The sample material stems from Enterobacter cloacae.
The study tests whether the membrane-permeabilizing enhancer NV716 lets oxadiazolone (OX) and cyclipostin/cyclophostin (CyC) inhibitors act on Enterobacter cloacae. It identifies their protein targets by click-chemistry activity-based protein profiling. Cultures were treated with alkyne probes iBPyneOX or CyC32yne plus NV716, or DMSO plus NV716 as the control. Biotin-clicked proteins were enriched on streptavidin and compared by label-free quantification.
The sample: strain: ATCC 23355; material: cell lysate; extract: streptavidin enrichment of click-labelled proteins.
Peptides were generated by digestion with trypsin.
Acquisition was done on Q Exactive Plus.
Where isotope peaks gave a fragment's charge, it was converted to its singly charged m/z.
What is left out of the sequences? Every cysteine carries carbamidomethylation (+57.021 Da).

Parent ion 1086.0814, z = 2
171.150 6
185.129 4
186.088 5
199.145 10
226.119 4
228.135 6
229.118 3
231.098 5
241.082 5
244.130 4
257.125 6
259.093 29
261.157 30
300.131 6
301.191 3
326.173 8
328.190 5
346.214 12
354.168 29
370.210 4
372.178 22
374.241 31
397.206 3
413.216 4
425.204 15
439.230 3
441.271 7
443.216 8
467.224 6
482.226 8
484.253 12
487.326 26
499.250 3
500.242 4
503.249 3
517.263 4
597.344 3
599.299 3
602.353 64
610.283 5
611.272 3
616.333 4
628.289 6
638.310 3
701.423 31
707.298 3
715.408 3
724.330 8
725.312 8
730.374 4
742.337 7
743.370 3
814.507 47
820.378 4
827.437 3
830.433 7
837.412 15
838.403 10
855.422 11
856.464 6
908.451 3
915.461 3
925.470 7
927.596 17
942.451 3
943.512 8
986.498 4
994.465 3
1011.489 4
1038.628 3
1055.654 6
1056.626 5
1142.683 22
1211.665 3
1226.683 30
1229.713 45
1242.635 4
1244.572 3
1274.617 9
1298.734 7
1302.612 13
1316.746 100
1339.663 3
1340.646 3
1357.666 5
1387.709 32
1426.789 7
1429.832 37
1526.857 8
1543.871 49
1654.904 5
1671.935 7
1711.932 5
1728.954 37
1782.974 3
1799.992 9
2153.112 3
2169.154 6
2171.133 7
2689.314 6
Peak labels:
1316.75,y12
602.35,y5
1543.87,y14
814.51,y7
1229.71,y11
1728.95,y16
1429.83,y13
701.42,y6
374.24,y3
261.16,y2
259.09,b2
354.17,b3-H2O
487.33,y4
372.18,b3
1142.68,y10
927.60,y8
837.41,b8-H2O
425.20,b4-H2O
855.42,b8
838.40,b8-NH3
1799.99,y17
482.23,b5-H2O
725.31,b7-NH3
724.33,b7-H2O
1526.86,y14-NH3
443.22,b4
441.27,internal-ILVD
742.34,b7
1298.73,y12-H2O
1671.94,y15
300.13,internal-GQN
257.13,internal-AGQ
1055.65,y9
856.46,y16-NH3 2+
228.14,internal-NL
1654.90,y15-NH3
1357.67,b13
186.09,internal-GQ
231.10,a2
241.08,b2-H2O
1711.93,y16-NH3
610.28,b6-H2O
328.19,internal-LVD
413.22,internal-GQNL
500.24,b5
244.13,y2-NH3
185.13,internal-LA
370.21,internal-LAGQ
1339.66,b13-H2O
1038.63,y9-NH3
229.12,internal-DI
942.45,b9
1244.57,b12
1340.65,b13-NH3
611.27,b6-NH3
1782.97,y17-NH3
What it could be:
1. EELAGQNLSSSQILVDILNK - very high
PTMs: none
Formula: C93H159N25O34
Precursor mass error: +0.1 ppm
Explained intensity: 75%
Bond coverage: 17 of 19
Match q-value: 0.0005
Taxon: Enterobacter cloacae